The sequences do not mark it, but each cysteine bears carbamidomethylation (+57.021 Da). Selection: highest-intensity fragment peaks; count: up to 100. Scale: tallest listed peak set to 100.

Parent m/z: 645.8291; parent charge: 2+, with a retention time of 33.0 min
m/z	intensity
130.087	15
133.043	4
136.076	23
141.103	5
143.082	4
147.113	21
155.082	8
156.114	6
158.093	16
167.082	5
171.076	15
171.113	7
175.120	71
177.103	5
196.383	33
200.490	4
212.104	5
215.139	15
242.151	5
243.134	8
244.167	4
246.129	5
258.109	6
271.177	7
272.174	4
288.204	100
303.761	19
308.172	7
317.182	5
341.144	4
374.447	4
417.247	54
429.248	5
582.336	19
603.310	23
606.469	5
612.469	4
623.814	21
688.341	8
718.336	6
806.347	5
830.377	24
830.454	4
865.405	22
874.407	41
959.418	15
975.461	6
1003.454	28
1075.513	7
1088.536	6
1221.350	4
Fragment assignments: 158.093 y1-NH3 | 171.113 a2 | 175.120 y1 | 215.139 int(EL-CO) | 242.151 a3 | 243.134 int(EL) | 271.177 y2-NH3 | 288.204 y2 | 417.247 y3 | 603.310 y5 | 688.341 b6 | 718.336 y6 | 865.405 y7 | 874.407 b8 | 975.461 a9 | 1003.454 b9 | 1075.513 y9-NH3
Top candidate: TPARFDADELR
Conf.: 0.99
Chemical formula: C55H87N17O19; Calculated monoisotopic mass: 1289.6364 Da; Mass error: +5.6 ppm; Intensity explained: 57%

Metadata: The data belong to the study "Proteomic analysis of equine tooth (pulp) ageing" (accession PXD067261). The origin of the sample is Equus caballus. The proteins had been digested by trypsin. Measured on Q Exactive HF.